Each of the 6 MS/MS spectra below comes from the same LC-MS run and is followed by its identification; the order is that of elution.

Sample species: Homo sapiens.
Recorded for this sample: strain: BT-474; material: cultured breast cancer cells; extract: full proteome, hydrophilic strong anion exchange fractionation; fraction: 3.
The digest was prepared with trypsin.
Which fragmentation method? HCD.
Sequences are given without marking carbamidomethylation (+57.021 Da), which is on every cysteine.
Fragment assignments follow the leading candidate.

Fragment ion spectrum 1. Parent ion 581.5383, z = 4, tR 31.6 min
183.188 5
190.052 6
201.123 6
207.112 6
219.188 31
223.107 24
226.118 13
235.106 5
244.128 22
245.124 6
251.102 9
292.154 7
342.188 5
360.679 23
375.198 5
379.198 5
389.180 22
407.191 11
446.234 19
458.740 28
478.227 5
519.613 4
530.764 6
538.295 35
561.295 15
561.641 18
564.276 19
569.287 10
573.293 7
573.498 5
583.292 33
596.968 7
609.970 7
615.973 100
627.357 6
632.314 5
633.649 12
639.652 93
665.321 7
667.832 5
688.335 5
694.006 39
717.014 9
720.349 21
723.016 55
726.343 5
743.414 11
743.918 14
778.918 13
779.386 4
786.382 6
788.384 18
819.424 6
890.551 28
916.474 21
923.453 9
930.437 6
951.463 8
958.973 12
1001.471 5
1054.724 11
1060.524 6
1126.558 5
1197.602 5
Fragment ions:
375.20  y3 +AER
446.23  y4 +A
583.29  y5 +H
292.15  y5²⁺
720.35  y6 +H
360.68  y6²⁺
819.42  y7 +V
916.47  y8 +P
458.74  y8²⁺
1060.52  y10 +GS
530.76  y10²⁺
788.38  y15²⁺
596.97  y17³⁺ +GR
923.45  y18²⁺ +G
615.97  y18³⁺
958.97  y19²⁺ +A
639.65  y19³⁺
694.01  y20³⁺ +Y
723.02  y21³⁺ +S
244.13  b2 +[Carbamyl]-LS
407.19  b3 +Y
478.23  b4 +A
632.31  b12²⁺
717.01  b21³⁺
779.39  y15-H2O²⁺
226.12  b2-H2O
389.18  b3-H2O
379.20  a3
207.11  internal-YA-CO
223.11  internal-SY-CO
235.11  internal-YA
251.10  internal-SY
342.19  internal-AGGR
Peptide candidates: {"[Carbamyl]-LSYAGGRPPSYAGSPVHHAAER": 0.99}
Protein match: SRC kinase signaling inhibitor 1 (SRCIN1, Q9C0H9) | Protein positions: 330-351

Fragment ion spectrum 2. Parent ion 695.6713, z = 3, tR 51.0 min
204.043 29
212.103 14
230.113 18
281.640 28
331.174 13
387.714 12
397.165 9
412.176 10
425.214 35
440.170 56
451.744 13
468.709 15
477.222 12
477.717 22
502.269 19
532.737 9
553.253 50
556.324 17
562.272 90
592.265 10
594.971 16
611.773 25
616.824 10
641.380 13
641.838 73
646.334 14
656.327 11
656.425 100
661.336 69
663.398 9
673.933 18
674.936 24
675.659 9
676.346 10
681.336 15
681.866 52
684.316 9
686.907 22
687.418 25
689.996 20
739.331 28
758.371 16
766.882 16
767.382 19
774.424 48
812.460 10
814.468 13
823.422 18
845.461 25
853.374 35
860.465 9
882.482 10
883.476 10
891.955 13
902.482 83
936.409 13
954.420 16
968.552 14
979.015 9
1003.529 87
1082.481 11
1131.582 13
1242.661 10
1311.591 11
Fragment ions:
425.21  y3 +SYR
562.27  y4 +H
281.64  y4²⁺
661.34  y5 +V
331.17  y5²⁺
774.42  y6 +L
387.71  y6²⁺
845.46  y7 +A
902.48  y8 +G
451.74  y8²⁺
1003.53  y9 +T
502.27  y9²⁺
1131.58  y10 +Q
616.82  y11²⁺ +T
766.88  y13²⁺ +WN
823.42  y14²⁺ +I
891.96  y15²⁺ +H
594.97  y15³⁺
204.04  b1 +[Carbamyl]-C
440.17  b3 +VH
553.25  b4 +I
739.33  b5 +W
853.37  b6 +N
954.42  b7 +T
477.72  b7²⁺
1082.48  b8 +Q
592.27  b9²⁺ +T
1311.59  b11 +GA
758.37  y13-NH3²⁺
936.41  b7-H2O
468.71  b7-H2O²⁺
532.74  b8-H2O²⁺
611.77  b10-H2O²⁺
412.18  a3
690.00  precursor-NH3³⁺
212.10  internal-TQ-H2O
230.11  internal-TQ
767.38  y13²⁺ 13C
Peptide candidates: {"[Carbamyl]-CVHIWNTQTGALVHSYR": 0.99}
Protein match: F-box-like/WD repeat-containing protein TBL1XR1 (TBL1XR1, Q9BZK7) | Protein positions: 465-481

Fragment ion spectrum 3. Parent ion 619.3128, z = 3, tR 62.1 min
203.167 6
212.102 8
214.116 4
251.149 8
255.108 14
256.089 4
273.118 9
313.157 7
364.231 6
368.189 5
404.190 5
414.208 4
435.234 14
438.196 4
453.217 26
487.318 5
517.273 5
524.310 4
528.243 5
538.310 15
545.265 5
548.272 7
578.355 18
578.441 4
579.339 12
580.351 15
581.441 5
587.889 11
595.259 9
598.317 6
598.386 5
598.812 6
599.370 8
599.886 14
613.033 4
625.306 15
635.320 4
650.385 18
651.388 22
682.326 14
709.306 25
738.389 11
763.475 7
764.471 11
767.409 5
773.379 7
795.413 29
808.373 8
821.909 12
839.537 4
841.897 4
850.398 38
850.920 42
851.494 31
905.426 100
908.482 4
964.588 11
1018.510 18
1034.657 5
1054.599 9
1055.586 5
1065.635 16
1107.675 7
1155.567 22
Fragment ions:
435.23  y3 +PYR
595.26  y4 +C
709.31  y5 +N
808.37  y6 +V
905.43  y7 +P
453.22  y7²⁺
1018.51  y8 +I
1155.57  y9 +H
773.38  y12²⁺ +NYL
821.91  y13²⁺ +P
548.27  y13³⁺
214.12  b2 +[Carbamyl]-LG
841.90  y14-NH3²⁺
364.23  internal-LHI
625.31  internal-PNYLH
738.39  internal-PNYLHI
Peptide candidates: {"[Carbamyl]-LGPNYLHIPVNCPYR": 0.99}
Protein match: Catalase (CAT, P04040) | Protein positions: 366-380

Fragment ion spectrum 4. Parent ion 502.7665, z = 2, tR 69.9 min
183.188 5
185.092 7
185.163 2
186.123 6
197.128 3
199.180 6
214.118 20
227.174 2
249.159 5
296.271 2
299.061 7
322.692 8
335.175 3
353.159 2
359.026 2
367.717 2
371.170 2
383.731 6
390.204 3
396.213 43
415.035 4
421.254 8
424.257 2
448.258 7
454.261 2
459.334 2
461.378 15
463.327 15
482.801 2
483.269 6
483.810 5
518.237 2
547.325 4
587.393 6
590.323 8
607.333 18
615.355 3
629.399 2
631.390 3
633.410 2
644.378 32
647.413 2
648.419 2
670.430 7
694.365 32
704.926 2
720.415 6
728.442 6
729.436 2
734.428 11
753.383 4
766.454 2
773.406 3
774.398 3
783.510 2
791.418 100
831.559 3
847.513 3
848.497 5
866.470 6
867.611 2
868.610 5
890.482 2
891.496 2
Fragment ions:
421.25  y3 +FVR
607.33  y4 +W
694.37  y5 +S
791.42  y6 +P
396.21  y6²⁺
890.48  y7 +V
214.12  b2 +[Carbamyl]-AV
773.41  y6-H2O
774.40  y6-NH3
186.12  a2
185.09  internal-PS
197.13  internal-VP
353.16  internal-PSW-H2O
371.17  internal-PSW
518.24  internal-PSWF
Peptide candidates: {"[Carbamyl]-AVPSWFVR": 0.99}
Protein match: Isoleucine--tRNA ligase, cytoplasmic (IARS1, P41252) | Protein positions: 411-418

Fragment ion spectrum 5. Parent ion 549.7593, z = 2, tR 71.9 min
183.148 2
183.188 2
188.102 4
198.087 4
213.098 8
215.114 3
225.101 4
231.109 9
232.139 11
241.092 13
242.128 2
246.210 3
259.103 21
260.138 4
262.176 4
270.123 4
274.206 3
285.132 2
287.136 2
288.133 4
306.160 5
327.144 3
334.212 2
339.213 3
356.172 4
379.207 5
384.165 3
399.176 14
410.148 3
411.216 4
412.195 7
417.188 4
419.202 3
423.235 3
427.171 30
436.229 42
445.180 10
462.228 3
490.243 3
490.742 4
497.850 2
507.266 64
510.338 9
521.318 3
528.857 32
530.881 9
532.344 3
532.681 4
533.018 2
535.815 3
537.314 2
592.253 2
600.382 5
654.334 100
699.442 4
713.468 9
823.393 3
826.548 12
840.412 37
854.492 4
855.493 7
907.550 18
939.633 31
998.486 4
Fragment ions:
232.14  y2 +GR
379.21  y3 +F
436.23  y4 +G
507.27  y5 +A
654.33  y6 +F
840.41  y7 +W
998.49  y9 +GT
259.10  b3 +[Carbamyl]-GGT
445.18  b4 +W
592.25  b5 +F
215.11  y2-NH3
419.20  y4-NH3
490.24  y5-NH3
823.39  y7-NH3
412.20  y7-NH3²⁺
462.23  y8-H2O²⁺
490.74  y9-H2O²⁺
241.09  b3-H2O
427.17  b4-H2O
231.11  a3
417.19  a4
260.14  internal-TW-CO
270.12  internal-TW-H2O
288.13  internal-TW
Peptide candidates: {"[Carbamyl]-GGTWFAGFGR": 0.99}
Protein match: NADH dehydrogenase [ubiquinone] flavoprotein 1, mitochondrial (NDUFV1, P49821) | Protein positions: 258-267

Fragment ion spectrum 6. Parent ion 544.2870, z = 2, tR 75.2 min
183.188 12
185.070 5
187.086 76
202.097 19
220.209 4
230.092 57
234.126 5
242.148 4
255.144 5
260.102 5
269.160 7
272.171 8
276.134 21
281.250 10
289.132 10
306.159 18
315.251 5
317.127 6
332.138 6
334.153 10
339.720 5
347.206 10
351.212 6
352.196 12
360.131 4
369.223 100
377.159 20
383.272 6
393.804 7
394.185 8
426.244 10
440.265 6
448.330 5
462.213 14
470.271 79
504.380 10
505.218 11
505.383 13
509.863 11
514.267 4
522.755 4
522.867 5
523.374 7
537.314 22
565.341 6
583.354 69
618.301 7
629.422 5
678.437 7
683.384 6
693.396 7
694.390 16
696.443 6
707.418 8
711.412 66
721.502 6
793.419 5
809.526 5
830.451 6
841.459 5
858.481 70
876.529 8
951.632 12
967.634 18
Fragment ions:
272.17  y2 +PR
369.22  y3 +P
470.27  y4 +T
583.35  y5 +L
711.41  y6 +Q
858.48  y7 +F
230.09  b1 +[Carbamyl]-W
377.16  b2 +F
505.22  b3 +Q
618.30  b4 +L
255.14  y2-NH3
351.21  y3-H2O
352.20  y3-NH3
565.34  y5-H2O
693.40  y6-H2O
694.39  y6-NH3
347.21  y6-H2O²⁺
841.46  y7-NH3
202.10  a1
242.15  internal-QL
276.13  internal-FQ
Peptide candidates: {"[Carbamyl]-WFQLTPPR": 0.99}
Protein match: Polyunsaturated fatty acid lipoxygenase ALOX15B (ALOX15B, O15296) | Protein positions: 91-98